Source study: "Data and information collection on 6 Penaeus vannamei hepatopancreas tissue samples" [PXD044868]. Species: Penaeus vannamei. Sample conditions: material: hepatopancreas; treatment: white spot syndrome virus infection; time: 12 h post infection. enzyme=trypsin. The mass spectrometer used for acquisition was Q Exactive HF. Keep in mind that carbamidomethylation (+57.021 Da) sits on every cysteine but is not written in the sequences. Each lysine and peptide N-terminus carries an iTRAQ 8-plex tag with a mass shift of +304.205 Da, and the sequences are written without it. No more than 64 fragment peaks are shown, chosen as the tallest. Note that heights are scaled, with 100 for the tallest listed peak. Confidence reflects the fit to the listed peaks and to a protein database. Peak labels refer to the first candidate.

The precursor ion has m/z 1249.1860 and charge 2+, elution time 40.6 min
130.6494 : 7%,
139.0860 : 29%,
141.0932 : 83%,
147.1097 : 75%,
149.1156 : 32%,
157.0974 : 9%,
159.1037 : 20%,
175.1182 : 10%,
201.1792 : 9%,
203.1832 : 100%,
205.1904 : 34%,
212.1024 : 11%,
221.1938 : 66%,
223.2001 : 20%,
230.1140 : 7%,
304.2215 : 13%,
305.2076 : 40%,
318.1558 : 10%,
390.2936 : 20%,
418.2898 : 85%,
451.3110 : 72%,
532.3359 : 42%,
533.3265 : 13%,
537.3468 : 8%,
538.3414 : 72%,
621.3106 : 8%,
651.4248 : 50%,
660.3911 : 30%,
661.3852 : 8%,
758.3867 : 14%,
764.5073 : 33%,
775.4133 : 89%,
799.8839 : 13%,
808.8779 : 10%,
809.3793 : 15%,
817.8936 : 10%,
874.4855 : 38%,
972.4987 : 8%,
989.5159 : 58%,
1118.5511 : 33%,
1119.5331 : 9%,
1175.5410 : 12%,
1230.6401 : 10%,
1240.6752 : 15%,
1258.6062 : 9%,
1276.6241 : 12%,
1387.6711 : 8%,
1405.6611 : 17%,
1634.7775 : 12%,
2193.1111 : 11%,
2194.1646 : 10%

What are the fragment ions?
m/z 451.3110: y1 +K
m/z 538.3414: y2 +S
m/z 651.4248: y3 +L
m/z 764.5073: y4 +I
m/z 418.2898: b1 +L
m/z 532.3359: b2 +N
m/z 660.3911: b3 +Q
m/z 775.4133: b4 +D
m/z 874.4855: b5 +V
m/z 989.5159: b6 +D
m/z 1118.5511: b7 +E
m/z 1276.6241: b9 +GT
m/z 1405.6611: b10 +E
m/z 1634.7775: b12 +QT
m/z 758.3867: b4-NH3
m/z 972.4987: b6-NH3
m/z 1258.6062: b9-H2O
m/z 1387.6711: b10-H2O
m/z 390.2936: a1
m/z 1240.6752: prec-NH3^2
m/z 305.2076: whole tag

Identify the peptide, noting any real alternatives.
LNQDVDEGTEQTVILSK
ID confidence: very high